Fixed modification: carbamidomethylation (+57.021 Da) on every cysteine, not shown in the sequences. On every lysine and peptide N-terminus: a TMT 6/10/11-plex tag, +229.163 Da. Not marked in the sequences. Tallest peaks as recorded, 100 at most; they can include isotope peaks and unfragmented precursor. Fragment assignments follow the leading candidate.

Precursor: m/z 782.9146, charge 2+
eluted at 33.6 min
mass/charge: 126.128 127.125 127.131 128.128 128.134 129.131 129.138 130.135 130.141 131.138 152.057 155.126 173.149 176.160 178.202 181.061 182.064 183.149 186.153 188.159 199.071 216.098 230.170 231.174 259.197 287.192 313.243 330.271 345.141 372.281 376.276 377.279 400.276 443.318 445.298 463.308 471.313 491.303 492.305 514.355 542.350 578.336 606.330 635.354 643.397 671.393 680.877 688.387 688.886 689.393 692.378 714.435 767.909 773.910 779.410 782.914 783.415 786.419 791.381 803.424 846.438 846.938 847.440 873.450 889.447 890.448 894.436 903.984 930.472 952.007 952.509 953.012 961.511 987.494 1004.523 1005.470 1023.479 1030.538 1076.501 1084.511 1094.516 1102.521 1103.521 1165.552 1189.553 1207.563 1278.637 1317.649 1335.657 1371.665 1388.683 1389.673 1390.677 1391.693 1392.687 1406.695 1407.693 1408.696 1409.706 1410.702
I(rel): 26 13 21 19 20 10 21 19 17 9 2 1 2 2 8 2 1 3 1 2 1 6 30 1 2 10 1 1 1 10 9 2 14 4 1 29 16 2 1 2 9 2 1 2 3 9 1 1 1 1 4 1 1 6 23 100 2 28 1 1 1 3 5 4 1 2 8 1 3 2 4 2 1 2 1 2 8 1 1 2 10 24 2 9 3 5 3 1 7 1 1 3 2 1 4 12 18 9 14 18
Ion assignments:
- 376.276: y1 +K
- 463.308: y2 +S
- 578.336: y3 +D
- 635.354: y4 +G
- 692.378: y5 +G
- 779.410: y6 +S
- 894.436: y7 +D
- 1023.479: y8 +E
- 1094.516: y9 +A
- 1165.552: y10 +A
- 1278.637: y11 +L
- 287.192: b1 +G
- 400.276: b2 +L
- 471.313: b3 +A
- 542.350: b4 +A
- 671.393: b5 +E
- 786.419: b6 +D
- 873.450: b7 +S
- 930.472: b8 +G
- 987.494: b9 +G
- 1102.521: b10 +D
- 1189.553: b11 +S
- 445.298: y2-H2O
- 1005.470: y8-H2O
- 1076.501: y9-H2O
- 1084.511: b10-H2O
- 259.197: a1
- 372.281: a2
- 443.318: a3
- 514.355: a4
- 643.397: a5
- 773.910: precursor-H2O++
- 782.914: precursor++
- 230.170: whole tag
- 126.128: tag reporter
- 127.125: tag reporter
- 127.131: tag reporter
- 128.128: tag reporter
- 128.134: tag reporter
- 129.131: tag reporter
- 129.138: tag reporter
- 130.135: tag reporter
- 130.141: tag reporter
- 131.138: tag reporter
- 231.174: whole tag 13C
- 377.279: y1 13C
- 783.415: precursor++ 13C
- 1103.521: b10 13C
First choice: GLAAEDSGGDSK, confident
Modifications: only the fixed ones
Elemental formula: C59[13C]8H111N15[15N]2O25
Monoisotopic mass: 1563.8146 Da
Error: +0.0 ppm
Backbone bonds with an ion: 11 of 11
Species: Mus musculus
Observed mass: 1563.815 Da
Residues the ladder does not order: none

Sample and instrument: The sample was obtained from Mus musculus. Sample conditions: run type: fraction series; material: liver; genotype: Hlcs floxed; time: 24 h fasted; tmt mix: eGFP-injected control and iCre-injected Hlcs liver knockout; fraction: 19. Protease: trypsin. Fragmentation was carried out by HCD, with Orbitrap Fusion Lumos as the instrument.